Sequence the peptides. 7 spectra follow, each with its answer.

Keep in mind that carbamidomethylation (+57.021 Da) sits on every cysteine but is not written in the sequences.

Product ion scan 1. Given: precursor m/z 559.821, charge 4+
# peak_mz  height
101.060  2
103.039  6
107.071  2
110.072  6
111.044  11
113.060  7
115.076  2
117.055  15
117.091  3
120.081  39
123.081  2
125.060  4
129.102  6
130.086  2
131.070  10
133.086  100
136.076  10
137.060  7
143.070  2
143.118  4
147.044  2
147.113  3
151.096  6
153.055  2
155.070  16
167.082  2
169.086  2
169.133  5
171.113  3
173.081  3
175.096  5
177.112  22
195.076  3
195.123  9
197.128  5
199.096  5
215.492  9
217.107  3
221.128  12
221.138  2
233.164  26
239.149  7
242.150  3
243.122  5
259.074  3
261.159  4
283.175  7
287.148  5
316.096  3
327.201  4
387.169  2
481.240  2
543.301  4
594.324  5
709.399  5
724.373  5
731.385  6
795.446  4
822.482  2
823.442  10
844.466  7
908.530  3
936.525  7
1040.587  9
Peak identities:
147.113,y1+ +K
481.240,y4+ +NGY
594.324,y5+ +L
731.385,y6+ +H
844.466,y7+ +L
1040.587,y9+ +PV
261.159,b2+ +FI
129.102,y1-H2O+
130.086,y1-NH3+
233.164,a2+
110.072,immonium H
120.081,immonium F
136.076,immonium Y
Best hit: FINPIRDGAVLPVLHLNGYK, strong

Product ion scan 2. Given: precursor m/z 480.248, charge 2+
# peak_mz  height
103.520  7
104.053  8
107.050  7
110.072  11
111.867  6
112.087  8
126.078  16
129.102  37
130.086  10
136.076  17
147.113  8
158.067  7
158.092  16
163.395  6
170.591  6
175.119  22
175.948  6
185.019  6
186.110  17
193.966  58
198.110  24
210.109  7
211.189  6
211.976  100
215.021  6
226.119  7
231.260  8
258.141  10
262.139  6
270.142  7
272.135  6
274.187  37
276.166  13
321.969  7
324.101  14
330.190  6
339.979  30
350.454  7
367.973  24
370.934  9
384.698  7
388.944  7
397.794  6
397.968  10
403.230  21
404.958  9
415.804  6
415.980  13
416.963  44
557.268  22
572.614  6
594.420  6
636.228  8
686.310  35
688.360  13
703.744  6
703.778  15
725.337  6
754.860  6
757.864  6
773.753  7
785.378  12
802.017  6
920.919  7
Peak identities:
175.119,y1+ +R
274.187,y2+ +V
403.230,y3+ +E
688.360,y6+ +AVD
272.135,b2+ +RD
557.268,b5+ +AVD
686.310,b6+ +E
785.378,b7+ +V
158.092,y1-NH3+
112.087,immonium R-NH3
Best hit: RDAVDEVR, very strong

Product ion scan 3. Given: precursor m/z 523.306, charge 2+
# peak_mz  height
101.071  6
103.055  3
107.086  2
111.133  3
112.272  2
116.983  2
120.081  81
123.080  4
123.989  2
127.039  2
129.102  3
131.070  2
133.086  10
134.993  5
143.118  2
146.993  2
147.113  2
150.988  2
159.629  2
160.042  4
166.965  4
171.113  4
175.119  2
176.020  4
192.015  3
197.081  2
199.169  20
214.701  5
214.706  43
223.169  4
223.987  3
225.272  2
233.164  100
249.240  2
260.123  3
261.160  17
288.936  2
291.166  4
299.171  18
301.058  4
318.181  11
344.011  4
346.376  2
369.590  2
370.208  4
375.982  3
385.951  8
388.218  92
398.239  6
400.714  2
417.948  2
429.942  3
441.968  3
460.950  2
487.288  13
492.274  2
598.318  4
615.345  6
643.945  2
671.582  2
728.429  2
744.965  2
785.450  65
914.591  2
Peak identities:
147.113,y1+ +K
291.166,y3+ +SG
388.218,y4+ +P
487.288,y5+ +V
615.345,y6+ +Q
728.429,y7+ +L
785.450,y8+ +G
261.160,b2+ +FI
318.181,b3+ +G
129.102,y1-H2O+
370.208,y4-H2O+
598.318,y6-NH3+
299.171,y6-H2O++
233.164,a2+
143.118,IG-CO internal
171.113,IG internal
398.239,GLQV internal
101.071,immonium Q
120.081,immonium F
Best hit: FIGLQVPSGK, very strong

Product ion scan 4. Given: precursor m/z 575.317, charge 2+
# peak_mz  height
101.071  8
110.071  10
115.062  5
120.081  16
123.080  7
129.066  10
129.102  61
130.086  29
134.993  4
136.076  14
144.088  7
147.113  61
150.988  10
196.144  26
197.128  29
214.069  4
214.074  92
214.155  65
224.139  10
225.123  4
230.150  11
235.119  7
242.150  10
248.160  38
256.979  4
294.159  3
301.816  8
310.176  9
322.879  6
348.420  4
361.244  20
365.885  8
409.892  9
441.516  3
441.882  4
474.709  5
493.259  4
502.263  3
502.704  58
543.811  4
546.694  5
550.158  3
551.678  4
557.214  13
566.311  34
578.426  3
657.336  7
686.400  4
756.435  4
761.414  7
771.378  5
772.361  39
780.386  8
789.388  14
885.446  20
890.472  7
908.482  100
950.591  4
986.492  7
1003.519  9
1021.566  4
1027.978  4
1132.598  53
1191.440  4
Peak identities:
147.113,y1+ +K
248.160,y2+ +T
361.244,y3+ +I
761.414,y6+ +ERD
908.482,y7+ +F
1021.566,y8+ +I
242.150,b2+ +QI
789.388,b6+
1003.519,b8+ +IT
502.263,b8++
129.102,y1-H2O+
130.086,y1-NH3+
230.150,y2-H2O+
890.472,y7-H2O+
224.139,b2-H2O+
225.123,b2-NH3+
657.336,b5-NH3+
771.378,b6-H2O+
772.361,b6-NH3+
885.446,b7-NH3+
986.492,b8-NH3+
493.259,b8-H2O++
101.071,a1+
214.155,a2+
566.311,parent-H2O++
120.081,immonium F
Best hit: QIFERDITK, very strong

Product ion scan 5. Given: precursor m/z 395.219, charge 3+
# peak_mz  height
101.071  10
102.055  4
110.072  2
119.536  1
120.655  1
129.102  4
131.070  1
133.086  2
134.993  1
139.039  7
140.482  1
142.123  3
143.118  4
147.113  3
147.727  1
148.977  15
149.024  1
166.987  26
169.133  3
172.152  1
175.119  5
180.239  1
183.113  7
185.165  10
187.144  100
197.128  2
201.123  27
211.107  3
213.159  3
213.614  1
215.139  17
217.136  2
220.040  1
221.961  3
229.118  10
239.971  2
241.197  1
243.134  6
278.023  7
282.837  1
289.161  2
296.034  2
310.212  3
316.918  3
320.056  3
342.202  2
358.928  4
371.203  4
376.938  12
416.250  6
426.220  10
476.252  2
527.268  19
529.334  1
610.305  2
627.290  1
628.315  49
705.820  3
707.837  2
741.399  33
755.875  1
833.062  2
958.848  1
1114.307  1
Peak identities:
175.119,y1+ +R
289.161,y2+ +N
426.220,y3+ +H
213.614,y3++
527.268,y4+ +T
628.315,y5+ +T
741.399,y6+ +I
371.203,y6++
215.139,b2+ +TL
610.305,y5-H2O+
476.252,y8-H2O++
197.128,b2-H2O+
187.144,a2+
185.165,VI-CO internal
201.123,EV-CO internal
211.107,EV-H2O internal
213.159,VI internal
229.118,EV internal
243.134,LE internal
342.202,LEV internal
102.055,immonium E
110.072,immonium H
Best hit: TLEVITTHNR, very strong

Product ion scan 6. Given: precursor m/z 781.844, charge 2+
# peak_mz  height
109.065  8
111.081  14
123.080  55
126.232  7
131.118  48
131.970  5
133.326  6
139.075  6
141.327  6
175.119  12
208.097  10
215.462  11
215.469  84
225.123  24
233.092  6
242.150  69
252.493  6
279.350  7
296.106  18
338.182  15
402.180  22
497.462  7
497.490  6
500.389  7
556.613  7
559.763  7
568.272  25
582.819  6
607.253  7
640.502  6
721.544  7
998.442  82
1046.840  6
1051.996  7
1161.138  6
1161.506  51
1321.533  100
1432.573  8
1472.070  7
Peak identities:
175.119,y1+ +R
338.182,y2+ +Y
568.272,y4+ +TE
998.442,y8+
1161.506,y9+ +Y
1321.533,y10+ +C
242.150,b2+ +LQ
402.180,b3+ +C
1432.573,y11-NH3+
225.123,b2-NH3+
Best hit: LQCYSEDVTEYR, very strong

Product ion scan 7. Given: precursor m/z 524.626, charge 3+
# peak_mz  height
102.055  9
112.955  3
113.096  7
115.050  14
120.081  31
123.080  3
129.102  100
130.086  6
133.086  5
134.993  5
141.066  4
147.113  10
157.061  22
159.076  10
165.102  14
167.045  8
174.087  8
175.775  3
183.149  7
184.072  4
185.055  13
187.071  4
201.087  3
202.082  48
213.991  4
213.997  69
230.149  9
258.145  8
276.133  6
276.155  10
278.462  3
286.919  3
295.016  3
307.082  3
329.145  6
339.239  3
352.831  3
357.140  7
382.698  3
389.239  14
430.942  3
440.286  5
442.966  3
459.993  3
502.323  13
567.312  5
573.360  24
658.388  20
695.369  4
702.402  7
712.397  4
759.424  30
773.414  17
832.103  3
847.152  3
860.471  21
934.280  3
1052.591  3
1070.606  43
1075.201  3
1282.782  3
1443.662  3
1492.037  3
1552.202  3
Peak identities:
147.113,y1+ +K
276.155,y2+ +E
389.239,y3+ +L
502.323,y4+ +L
573.360,y5+ +A
702.402,y6+ +E
759.424,y7+ +G
860.471,y8+ +T
1070.606,y10+ +PL
202.082,b2+ +SN
712.397,b7+
129.102,y1-H2O+
130.086,y1-NH3+
258.145,y2-H2O+
1052.591,y10-H2O+
184.072,b2-H2O+
185.055,b2-NH3+
357.140,b4-NH3+
695.369,b7-NH3+
174.087,a2+
339.239,KPL internal
440.286,TKPL internal
102.055,immonium E
Best hit: SNATKPLTGEALLEK, very strong

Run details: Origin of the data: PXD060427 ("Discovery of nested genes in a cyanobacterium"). The sample analysed here came from Synechocystis sp. PCC 6803. The study combined ribosome profiling and deep proteomics to identify nested genes in the cyanobacterium Synechocystis sp. PCC 6803. FLAG-tagged proteins, including nested-gene products and their host-gene products, with sfGFP-FLAG as control, were expressed from a rhamnose-inducible plasmid and subjected to anti-FLAG co-immunoprecipitation in triplicate. Enzyme: trypsin. Which instrument? Q Exactive HF. Where isotope peaks gave a fragment's charge, it was converted to its singly charged m/z.